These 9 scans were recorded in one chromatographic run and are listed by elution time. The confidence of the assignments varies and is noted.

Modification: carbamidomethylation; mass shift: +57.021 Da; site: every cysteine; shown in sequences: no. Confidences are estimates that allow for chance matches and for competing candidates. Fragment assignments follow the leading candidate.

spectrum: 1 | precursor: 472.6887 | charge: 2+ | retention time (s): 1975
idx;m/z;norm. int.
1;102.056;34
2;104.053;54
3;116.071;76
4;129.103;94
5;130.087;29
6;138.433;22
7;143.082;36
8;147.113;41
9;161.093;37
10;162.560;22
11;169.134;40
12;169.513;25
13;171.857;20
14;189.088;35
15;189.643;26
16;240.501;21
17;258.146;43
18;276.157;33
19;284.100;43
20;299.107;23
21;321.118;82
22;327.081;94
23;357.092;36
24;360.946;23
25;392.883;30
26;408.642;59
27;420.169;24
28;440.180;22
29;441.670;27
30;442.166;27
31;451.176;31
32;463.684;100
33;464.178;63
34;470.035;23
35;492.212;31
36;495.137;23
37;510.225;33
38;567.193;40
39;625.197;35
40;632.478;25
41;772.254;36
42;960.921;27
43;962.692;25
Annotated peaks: nothing assigned
Hits: none found

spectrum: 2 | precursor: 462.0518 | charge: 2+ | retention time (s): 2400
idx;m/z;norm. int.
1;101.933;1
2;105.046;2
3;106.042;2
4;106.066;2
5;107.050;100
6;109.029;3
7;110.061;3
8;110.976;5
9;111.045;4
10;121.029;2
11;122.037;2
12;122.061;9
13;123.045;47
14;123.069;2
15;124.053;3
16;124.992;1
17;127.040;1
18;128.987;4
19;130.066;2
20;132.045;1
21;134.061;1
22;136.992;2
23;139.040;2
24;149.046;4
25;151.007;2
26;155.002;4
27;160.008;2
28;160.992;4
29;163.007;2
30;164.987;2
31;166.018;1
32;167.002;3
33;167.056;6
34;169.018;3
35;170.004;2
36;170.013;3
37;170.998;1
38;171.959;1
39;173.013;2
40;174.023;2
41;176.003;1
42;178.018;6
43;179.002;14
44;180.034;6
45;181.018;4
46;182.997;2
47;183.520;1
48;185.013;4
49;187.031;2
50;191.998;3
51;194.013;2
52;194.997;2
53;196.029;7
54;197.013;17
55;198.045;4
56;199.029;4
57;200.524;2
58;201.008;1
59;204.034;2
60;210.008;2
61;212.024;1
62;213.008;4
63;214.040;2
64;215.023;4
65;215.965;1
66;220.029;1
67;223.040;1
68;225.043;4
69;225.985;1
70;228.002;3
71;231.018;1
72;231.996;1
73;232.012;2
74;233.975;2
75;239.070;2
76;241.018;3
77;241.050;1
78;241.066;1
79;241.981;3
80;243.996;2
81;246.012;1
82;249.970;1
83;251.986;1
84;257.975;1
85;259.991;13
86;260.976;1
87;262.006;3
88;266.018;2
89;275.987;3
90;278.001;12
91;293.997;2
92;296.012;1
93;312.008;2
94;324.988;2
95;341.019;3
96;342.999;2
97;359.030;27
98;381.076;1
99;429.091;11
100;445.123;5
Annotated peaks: nothing assigned
Hits: unassigned

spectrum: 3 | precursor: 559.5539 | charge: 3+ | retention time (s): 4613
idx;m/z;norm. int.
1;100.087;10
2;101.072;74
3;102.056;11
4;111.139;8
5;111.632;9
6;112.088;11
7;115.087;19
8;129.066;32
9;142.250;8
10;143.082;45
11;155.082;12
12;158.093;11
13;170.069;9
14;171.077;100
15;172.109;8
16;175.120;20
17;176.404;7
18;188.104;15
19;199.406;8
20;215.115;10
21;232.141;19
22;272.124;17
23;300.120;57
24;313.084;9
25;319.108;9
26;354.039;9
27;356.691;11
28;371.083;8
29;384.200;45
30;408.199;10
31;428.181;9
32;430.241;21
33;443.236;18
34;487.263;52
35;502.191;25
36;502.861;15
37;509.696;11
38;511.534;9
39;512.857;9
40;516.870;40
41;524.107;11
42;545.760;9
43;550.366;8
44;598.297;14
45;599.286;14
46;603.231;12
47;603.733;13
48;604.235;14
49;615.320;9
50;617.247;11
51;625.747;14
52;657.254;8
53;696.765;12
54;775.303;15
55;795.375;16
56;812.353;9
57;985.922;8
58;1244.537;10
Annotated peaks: nothing assigned
Hits: not identified

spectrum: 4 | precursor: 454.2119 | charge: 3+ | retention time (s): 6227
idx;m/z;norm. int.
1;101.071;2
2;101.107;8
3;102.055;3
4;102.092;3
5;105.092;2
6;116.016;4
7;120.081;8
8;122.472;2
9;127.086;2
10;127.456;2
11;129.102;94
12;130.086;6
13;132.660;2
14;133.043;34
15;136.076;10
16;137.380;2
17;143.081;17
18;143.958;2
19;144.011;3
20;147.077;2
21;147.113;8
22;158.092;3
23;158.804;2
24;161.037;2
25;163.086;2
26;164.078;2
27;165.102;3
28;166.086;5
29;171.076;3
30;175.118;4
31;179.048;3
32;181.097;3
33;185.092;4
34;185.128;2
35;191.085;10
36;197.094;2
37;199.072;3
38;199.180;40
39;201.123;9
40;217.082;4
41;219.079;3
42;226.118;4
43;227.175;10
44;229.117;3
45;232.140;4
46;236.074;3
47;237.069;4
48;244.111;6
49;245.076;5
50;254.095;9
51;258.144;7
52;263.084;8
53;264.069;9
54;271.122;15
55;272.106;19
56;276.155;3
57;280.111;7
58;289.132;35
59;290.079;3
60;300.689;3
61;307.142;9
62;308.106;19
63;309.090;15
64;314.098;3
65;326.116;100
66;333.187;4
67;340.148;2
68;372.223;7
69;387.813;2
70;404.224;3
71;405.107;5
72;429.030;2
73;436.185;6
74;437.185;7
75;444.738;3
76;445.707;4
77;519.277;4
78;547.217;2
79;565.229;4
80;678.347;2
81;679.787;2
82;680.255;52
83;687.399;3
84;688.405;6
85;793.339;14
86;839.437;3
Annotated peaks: nothing assigned
Hits: no reliable match

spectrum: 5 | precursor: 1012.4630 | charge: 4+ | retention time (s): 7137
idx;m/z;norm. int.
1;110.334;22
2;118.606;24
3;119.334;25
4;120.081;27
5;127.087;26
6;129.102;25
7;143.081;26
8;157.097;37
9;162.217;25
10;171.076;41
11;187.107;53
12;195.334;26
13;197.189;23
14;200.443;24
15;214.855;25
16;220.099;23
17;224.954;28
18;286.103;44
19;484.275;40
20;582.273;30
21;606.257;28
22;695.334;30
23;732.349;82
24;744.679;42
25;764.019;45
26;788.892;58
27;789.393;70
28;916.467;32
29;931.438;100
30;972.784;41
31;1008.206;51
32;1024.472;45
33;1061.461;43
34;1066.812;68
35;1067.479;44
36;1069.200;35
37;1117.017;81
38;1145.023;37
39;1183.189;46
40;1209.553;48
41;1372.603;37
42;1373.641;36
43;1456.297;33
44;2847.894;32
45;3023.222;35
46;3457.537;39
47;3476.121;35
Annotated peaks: nothing assigned
Hits: unknown

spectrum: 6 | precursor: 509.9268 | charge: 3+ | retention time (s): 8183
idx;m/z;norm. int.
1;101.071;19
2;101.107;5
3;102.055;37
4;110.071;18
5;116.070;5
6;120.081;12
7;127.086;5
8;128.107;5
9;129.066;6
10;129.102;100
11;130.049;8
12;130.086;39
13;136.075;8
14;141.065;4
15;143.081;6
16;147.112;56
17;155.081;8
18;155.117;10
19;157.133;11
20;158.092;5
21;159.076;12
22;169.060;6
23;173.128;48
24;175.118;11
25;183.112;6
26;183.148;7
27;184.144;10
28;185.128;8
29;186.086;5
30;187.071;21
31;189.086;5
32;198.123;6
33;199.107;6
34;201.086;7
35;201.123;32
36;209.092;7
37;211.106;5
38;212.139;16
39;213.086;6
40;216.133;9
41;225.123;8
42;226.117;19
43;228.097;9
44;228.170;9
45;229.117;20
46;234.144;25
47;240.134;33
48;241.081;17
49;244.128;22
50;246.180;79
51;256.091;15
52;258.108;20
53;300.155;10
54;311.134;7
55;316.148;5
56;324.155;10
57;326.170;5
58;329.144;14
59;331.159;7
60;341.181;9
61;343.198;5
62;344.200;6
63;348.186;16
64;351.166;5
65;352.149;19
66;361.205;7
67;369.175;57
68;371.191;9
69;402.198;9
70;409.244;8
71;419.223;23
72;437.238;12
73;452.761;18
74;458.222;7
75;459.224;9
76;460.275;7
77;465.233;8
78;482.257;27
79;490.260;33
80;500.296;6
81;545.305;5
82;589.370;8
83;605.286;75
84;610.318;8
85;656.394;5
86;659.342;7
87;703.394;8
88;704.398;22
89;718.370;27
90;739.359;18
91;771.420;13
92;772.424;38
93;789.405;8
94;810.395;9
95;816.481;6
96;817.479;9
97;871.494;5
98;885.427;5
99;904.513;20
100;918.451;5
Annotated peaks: nothing assigned
Hits: no peptide assigned
Seems to contain ions of: LSIDKVDVK/2 at m/z 508.80, with 147.112 -> y1+, 201.123 -> b2+, 246.180 -> y2+, 361.205 -> y3+, 460.275 -> y4+, 656.394 -> b6+, 703.394 -> y6+, 771.420 -> b7+, 816.481 -> y7+

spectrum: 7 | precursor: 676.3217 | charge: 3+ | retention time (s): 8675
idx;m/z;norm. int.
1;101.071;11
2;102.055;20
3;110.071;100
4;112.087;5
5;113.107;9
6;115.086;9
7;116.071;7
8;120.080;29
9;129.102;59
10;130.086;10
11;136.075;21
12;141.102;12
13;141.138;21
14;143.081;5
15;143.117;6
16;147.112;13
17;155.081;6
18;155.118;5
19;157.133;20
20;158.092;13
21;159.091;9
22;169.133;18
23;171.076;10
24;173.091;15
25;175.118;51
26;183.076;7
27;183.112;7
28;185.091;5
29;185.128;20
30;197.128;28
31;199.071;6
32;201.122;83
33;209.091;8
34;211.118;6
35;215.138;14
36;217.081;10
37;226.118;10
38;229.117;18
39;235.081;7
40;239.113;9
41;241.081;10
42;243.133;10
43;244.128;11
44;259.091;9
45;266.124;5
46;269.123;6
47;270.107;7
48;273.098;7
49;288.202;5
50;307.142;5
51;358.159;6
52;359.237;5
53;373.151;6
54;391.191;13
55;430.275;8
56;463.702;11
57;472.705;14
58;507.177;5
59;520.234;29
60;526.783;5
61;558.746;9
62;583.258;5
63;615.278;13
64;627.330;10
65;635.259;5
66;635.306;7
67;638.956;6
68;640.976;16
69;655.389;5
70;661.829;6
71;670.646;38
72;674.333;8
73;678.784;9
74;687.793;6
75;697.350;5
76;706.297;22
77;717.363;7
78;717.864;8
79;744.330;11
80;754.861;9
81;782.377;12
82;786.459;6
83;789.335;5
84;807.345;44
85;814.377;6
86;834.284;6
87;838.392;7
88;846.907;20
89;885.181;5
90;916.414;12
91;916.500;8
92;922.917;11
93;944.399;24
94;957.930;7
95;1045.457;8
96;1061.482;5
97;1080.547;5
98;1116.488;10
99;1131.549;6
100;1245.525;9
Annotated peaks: nothing assigned
Hits: no confident match

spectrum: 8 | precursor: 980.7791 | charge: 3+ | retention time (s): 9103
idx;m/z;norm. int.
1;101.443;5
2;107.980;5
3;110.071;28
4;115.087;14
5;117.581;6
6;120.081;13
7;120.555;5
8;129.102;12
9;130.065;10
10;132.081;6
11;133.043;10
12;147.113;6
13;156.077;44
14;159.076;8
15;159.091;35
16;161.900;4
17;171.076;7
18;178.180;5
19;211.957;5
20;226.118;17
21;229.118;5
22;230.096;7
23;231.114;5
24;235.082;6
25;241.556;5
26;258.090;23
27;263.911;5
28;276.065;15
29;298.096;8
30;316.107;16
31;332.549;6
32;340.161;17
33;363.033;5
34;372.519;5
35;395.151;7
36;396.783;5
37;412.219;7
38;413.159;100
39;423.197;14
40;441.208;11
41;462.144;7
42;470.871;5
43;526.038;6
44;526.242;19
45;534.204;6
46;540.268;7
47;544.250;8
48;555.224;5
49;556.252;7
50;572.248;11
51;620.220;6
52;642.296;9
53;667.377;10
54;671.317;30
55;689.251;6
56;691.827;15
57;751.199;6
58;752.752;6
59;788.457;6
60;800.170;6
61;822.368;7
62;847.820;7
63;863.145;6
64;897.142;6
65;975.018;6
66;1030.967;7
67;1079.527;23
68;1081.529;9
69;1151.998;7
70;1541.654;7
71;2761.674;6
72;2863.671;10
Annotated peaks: 156.077 -> y1+ +H, 316.107 -> y2+ +C, 413.159 -> y3+ +P, 526.242 -> y4+ +L, 1079.527 -> y9+, 540.268 -> y9++, 258.090 -> b2+ +CP, 572.248 -> b5+ +SNL, 671.317 -> b6+ +V, 298.096 -> y2-H2O+, 395.151 -> y3-H2O+, 555.224 -> b5-NH3+, 133.043 -> a1+, 230.096 -> a2+, 544.250 -> a5+, 159.076 -> int. SA, 226.118 -> int. PQ, 276.065 -> int. CD, 340.161 -> int. PQN, 412.219 -> int. PSNL, 441.208 -> int. PQNT, 462.144 -> int. CDW, 667.377 -> int. PQNTLL, 110.071 -> Imm-H, 159.091 -> Imm-W
Hits:
* CPSNLVWNSAATVCDWPQNTLLPCH (confidence 90%)
Chemical formula: C127H190N36O39S3; Theoretical neutral mass: 2939.3153 Da; Precursor error: +0.1 ppm; Bonds covered: 8 of 24

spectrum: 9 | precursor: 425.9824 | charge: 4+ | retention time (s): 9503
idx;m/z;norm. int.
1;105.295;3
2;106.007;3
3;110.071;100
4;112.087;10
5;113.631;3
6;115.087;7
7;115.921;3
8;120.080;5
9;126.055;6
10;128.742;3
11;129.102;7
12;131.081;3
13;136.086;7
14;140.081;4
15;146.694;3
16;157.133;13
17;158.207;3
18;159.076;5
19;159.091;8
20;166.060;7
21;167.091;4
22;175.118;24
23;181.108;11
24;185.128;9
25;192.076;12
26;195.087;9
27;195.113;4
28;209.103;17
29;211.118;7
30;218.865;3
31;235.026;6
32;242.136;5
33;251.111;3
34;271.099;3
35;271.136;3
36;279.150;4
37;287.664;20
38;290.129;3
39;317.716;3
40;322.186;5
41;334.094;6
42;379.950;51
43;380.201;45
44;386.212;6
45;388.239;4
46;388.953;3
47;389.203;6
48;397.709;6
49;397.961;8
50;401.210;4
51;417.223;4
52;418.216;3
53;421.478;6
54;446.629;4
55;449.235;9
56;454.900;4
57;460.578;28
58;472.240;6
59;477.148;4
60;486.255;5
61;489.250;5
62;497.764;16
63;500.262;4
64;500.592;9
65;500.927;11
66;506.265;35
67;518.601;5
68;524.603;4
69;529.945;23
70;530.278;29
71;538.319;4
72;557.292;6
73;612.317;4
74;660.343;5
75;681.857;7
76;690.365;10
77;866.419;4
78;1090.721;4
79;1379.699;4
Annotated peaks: 175.118 -> y1+ +R, 388.239 -> y3+ +GR, 287.664 -> y4++ +W, 449.235 -> y7++ +PPE, 497.764 -> y8++ +P, 690.365 -> y12++, 460.578 -> y12+++, 506.265 -> y13+++ +H, 379.950 -> y13++++, 529.945 -> y14+++ +A, 397.709 -> y14++++, 185.128 -> b2+ +IA, 322.186 -> b3+ +H, 557.292 -> y4-NH3+, 279.150 -> y4-NH3++, 489.250 -> y8-NH3++, 681.857 -> y12-NH3++, 157.133 -> a2+, 421.478 -> precursor-H2O++++, 131.081 -> int. GT-CO, 159.076 -> int. GT, 167.091 -> int. HG-CO, 181.108 -> int. AH-CO, 195.087 -> int. HG, 195.113 -> int. PP, 209.103 -> int. AH, 386.212 -> int. GTAR, 110.071 -> Imm-H, 112.087 -> Imm-R-NH3, 159.091 -> Imm-W, 380.201 -> y13++++ 13C, 397.961 -> y14++++ 13C, 530.278 -> y14+++ 13C
Hits:
* IAHGTARPPPEWGRR (confidence 95%)
Chemical formula: C75H117N27O19; Theoretical neutral mass: 1699.9019 Da; Precursor error: -0.8 ppm; Bonds covered: 8 of 14

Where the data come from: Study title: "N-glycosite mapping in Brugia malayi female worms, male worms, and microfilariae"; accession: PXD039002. The sample derives from Brugia malayi. Sample conditions: material: whole worms; time: adult male; treatment: PNGase F deglycosylation in 18O water; extract: total tryptic peptides (no enrichment). For digestion, trypsin was used. Instrument used: Q Exactive.